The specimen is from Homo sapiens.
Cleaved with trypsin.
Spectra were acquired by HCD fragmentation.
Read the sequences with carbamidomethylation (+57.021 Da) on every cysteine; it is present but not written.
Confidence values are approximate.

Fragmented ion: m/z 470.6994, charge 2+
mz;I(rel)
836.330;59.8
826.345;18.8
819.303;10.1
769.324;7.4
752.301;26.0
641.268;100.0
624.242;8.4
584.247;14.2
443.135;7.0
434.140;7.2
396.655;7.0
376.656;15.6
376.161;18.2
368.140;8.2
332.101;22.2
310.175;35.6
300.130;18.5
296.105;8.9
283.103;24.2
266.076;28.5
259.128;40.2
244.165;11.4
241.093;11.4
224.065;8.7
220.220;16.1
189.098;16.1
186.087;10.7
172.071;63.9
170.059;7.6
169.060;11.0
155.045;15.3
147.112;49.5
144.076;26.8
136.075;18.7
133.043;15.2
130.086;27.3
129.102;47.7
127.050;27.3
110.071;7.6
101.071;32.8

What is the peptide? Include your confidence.
NGQGNCYK (confident, 99%)

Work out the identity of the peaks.
y5 at 641.268; b2 at 172.071; y1 at 147.112; y1-H2O at 129.102; y2 at 310.175; immonium Q at 101.071; y1-NH3 at 130.086; a2 at 144.076; y6-NH3 at 752.301; b3-NH3 at 283.103; int(GNC) at 332.101; y7 at 826.345; immonium Y at 136.075; b3 at 300.130; y6-NH3++ at 376.656; b2-NH3 at 155.045; immonium C(cam) at 133.043; y4 at 584.247; int(GQ) at 186.087; y5-NH3 at 624.242; y6 at 769.324

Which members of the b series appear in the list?
b2 and b3.

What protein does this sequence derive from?
Ribonuclease pancreatic (RNASE1, P07998), residues 95 to 102.